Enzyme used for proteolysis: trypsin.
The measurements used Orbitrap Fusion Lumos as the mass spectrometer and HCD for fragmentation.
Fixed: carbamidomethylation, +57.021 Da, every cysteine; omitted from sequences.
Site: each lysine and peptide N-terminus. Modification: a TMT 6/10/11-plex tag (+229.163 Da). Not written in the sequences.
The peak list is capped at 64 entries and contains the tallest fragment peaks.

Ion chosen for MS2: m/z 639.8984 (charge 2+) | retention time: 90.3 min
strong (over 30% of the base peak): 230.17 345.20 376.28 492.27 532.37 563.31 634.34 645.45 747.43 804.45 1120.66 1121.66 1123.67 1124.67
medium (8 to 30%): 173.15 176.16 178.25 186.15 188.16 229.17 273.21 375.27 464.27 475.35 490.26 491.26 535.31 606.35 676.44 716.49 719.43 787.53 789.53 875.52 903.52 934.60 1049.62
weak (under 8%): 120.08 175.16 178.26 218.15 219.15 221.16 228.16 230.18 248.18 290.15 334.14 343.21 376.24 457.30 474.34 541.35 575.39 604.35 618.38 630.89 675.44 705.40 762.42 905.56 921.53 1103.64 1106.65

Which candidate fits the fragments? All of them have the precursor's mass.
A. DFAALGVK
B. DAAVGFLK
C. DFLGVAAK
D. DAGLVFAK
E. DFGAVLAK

DFAALGVK (A). Count the b and y ions that match: 14 for A, 4 for B, 6 for C, 4 for D and 6 for E.

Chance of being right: 99%
Interpreted peaks:
| m/z | ion |
|---|---|
| 120.08 | Imm-F |
| 230.17 | intact tag |
| 290.15 | internal FAA |
| 345.20 | b1+ |
| 376.28 | y1+ |
| 464.27 | a2+ |
| 475.35 | y2+ |
| 492.27 | b2+ |
| 532.37 | y3+ |
| 535.31 | a3+ |
| 563.31 | b3+ |
| 606.35 | a4+ |
| 630.89 | parent-H2O++ |
| 634.34 | b4+ |
| 645.45 | y4+ |
| 716.49 | y5+ |
| 719.43 | a5+ |
| 747.43 | b5+ |
| 787.53 | y6+ |
| 804.45 | b6+ |
| 875.52 | a7+ |
| 903.52 | b7+ |
| 934.60 | y7+ |